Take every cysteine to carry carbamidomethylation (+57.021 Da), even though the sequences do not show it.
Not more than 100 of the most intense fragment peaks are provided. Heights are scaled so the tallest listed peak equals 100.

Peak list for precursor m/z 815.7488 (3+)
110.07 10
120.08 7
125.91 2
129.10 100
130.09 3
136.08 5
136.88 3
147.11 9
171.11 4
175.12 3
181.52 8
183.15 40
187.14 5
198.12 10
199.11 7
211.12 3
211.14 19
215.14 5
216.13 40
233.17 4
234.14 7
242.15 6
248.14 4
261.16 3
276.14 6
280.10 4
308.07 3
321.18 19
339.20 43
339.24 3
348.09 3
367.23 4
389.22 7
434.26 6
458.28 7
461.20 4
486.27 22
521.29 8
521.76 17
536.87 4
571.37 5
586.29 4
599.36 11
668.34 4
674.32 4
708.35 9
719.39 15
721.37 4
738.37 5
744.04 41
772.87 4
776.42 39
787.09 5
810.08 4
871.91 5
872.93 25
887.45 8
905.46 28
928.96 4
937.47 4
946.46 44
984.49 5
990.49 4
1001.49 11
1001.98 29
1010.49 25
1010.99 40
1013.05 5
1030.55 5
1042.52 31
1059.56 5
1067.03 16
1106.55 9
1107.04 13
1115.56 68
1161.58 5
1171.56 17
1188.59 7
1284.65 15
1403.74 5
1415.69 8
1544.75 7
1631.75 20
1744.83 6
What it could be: {"SKPLQFISEMLEHEGPTSLSSK": "99%"}
Modifications: none | Molecular formula: C107H173N27O36S | Monoisotopic mass: 2444.2257 Da | Precursor mass error: -0.5 ppm | Explained intensity: 88% | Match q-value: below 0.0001 | Measured neutral mass: 2444.225 Da | Order not shown by the fragments: S1-K2, P16-T17
Assigned peaks:
y1-H2O+: 129.10
y20++: 1115.56
y17++: 946.46
internal PLQ: 339.20
y20+++: 744.04
b2+: 216.13
y18++ 13C: 1010.99
internal PL-CO: 183.15
y8+: 776.42
y10+: 1042.52
y18-NH3++: 1001.98
y9+: 905.46
y18++: 1010.49
y16++: 872.93
internal PLQF: 486.27
y15+: 1631.75
y3+: 321.18
internal PL: 211.14
y10++: 521.76
y11+: 1171.56
y19++: 1067.03
y12+: 1284.65
y7+: 719.39
y20-NH3++: 1107.04
y18-H2O++: 1001.49
internal PLQFI: 599.36
b2-H2O+: 198.12
imm H: 110.07
b20++: 1106.55
y1+: 147.11
y13++: 708.35
y13+: 1415.69
y9-H2O+: 887.45
y5+: 521.29
y2+: 234.14
internal LQF: 389.22
imm F: 120.08
y14+: 1544.75
b2-NH3+: 199.11
y4+: 434.26
internal LQ: 242.15
internal QF: 276.14
y16+: 1744.83
b12+: 1403.74
b9+: 1030.55
b10+: 1161.58
internal FI-CO: 233.17
precursor-NH3+++: 810.08
y17-H2O++: 937.47
y14++: 772.87
y11++: 586.29
internal QF-CO: 248.14
y1-NH3+: 130.09
internal FI: 261.16
internal KPL: 339.24

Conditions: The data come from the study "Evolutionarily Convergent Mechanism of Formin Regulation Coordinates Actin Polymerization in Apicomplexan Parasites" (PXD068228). Sample origin: Toxoplasma gondii ME49. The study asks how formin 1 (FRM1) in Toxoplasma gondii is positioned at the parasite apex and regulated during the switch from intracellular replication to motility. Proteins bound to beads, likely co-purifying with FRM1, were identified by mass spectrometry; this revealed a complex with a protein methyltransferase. Recorded for this sample: strain: ME49; extract: in-gel tryptic digest. The protein sample was treated with trypsin for digestion. The instrument was Orbitrap Eclipse.